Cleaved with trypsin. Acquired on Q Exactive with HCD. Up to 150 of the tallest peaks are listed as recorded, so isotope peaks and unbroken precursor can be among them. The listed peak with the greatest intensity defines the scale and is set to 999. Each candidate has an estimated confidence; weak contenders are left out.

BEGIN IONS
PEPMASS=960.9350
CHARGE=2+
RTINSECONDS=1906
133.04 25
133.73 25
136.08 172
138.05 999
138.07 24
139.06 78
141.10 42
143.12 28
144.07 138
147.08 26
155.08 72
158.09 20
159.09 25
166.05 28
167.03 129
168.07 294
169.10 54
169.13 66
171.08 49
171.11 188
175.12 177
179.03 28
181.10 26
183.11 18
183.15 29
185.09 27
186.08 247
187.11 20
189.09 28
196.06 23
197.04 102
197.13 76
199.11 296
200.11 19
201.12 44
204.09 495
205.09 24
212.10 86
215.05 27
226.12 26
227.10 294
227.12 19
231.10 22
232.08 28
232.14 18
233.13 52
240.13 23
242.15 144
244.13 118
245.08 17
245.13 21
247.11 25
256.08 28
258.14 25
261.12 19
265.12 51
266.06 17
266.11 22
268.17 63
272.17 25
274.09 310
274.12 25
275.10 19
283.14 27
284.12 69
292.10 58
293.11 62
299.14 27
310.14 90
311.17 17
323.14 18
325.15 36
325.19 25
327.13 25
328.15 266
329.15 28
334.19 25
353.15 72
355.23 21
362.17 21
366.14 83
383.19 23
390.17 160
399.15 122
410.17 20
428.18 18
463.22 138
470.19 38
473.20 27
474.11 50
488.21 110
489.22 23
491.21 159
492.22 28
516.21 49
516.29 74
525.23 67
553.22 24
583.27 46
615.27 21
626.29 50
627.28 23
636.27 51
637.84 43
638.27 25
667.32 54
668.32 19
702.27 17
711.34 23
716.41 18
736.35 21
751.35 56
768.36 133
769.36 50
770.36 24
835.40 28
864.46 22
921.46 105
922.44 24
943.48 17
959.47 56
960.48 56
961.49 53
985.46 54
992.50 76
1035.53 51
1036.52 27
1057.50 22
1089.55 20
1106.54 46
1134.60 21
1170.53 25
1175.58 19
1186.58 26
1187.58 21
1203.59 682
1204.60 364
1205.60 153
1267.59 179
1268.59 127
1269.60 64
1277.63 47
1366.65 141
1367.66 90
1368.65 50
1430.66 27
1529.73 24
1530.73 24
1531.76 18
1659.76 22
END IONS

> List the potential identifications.
TPEYYPNAGLIM[+15.9949]NYCR [firm]

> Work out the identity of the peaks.
136.08: immonium Y; 158.09: y1-NH3; 171.11: a2; 175.12: y1; 181.10: b2-H2O; 199.11: b2; 200.11: b2 M+1; 242.15: int(AGL); 283.14: int(PNA); 310.14: b3-H2O; 328.15: b3; 329.15: b3 M+1; 355.23: int(AGLI); 390.17: int(PEY); 463.22: a4; 473.20: b4-H2O; 491.21: b4; 492.22: b4 M+1; 636.27: b5-H2O; 638.27: y5-CH4SO; 702.27: y5; 751.35: y6-CH4SO; 921.46: y8-CH4SO; 985.46: y8; 992.50: y9-CH4SO; 1106.54: y10-CH4SO; 1170.53: y10; 1203.59: y11-CH4SO; 1204.60: y11-CH4SO M+1; 1205.60: y11-CH4SO M+2; 1267.59: y11; 1268.59: y11 M+1; 1269.60: y11 M+2; 1366.65: y12-CH4SO; 1367.66: y12-CH4SO M+1; 1368.65: y12-CH4SO M+2; 1430.66: y12

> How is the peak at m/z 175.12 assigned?
Assignment for m/z 175.12: y1, i.e. the last residue (R), charge 1+.

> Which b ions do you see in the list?
b2, b3 and b4.